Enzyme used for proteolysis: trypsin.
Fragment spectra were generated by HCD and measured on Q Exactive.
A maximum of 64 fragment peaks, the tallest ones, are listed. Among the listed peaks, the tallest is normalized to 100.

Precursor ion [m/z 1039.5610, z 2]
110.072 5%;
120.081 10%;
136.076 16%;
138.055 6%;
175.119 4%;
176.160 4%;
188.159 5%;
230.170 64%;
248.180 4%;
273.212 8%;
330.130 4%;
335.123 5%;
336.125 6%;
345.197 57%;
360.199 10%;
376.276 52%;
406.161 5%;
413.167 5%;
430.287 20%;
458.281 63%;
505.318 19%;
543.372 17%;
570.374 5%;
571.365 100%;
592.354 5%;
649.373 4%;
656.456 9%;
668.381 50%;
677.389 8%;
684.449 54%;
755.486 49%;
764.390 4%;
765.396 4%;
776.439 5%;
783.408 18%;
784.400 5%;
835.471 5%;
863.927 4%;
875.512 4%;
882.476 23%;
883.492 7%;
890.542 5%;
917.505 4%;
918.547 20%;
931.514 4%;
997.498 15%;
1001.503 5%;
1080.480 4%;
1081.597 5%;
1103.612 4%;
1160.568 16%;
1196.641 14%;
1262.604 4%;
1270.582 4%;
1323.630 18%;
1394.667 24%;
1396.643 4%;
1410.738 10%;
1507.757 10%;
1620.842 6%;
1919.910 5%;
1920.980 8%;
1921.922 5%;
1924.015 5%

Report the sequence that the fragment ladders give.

The 2+ precursor ion, m/z 1039.5610, has neutral mass 2077.107 Da.

The y series goes from the C-terminus, and its starting value is water plus a proton (19.018):
y1 376.276: +357.258 = K(+229.16)
y2 505.318: +129.042 = E
y3 668.381: +163.063 = Y
y4 783.408: +115.027 = D
y5 882.476: +99.068 = V
y6 997.498: +115.022 = D
y7 1160.568: +163.070 = Y
y8 1323.630: +163.062 = Y
y9 1394.667: +71.037 = A
y10 1507.757: +113.090 = L/I
y11 1620.842: +113.085 = L/I
The gap from the last y ion to the whole peptide (MH+) is 457.27, which corresponds to a gap that may be D + L/I, or E + V, or M + P, after taking off the terminal +229.16 (this step gives no order)

Here is the b series, read from the N-terminus and starting from a proton (1.007):
b1 345.197: +344.190 = D with the terminal +229.16
b2 458.281: +113.084 = L/I
b3 571.365: +113.084 = L/I
b4 684.449: +113.084 = L/I
b5 755.486: +71.037 = A
b6 918.547: +163.061 = Y
b8 1196.641: +278.094 = a gap that may be D + Y, or F + M, or M + M(+15.99) (this step gives no order)
b10 1410.738: +214.097 = a gap that may be D + V (this step gives no order)
Spacing between the final b ion and MH+ minus water: 649.37 = an unassigned stretch

The matched sequence, (+229.16)-DLLIAYYDVDYEK(+229.16), has a theoretical mass of 2077.103 Da. Caveat: nothing in these steps tells L from I.

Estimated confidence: 99%
Fragment annotation: {"571.365": "b3", "230.170": "whole tag", "458.281": "b2", "345.197": "b1", "684.449": "b4", "376.276": "y1", "668.381": "y3", "755.486": "b5", "1394.667": "y9", "882.476": "y5", "430.287": "a2", "918.547": "b6", "505.318": "y2", "1323.630": "y8", "783.408": "y4", "543.372": "a3", "1160.568": "y7", "136.076": "immonium Y", "997.498": "y6", "1196.641": "b8", "1507.757": "y10", "1410.738": "b10", "656.456": "a4", "1620.842": "y11", "330.130": "int. DVD", "765.396": "y4-H2O"}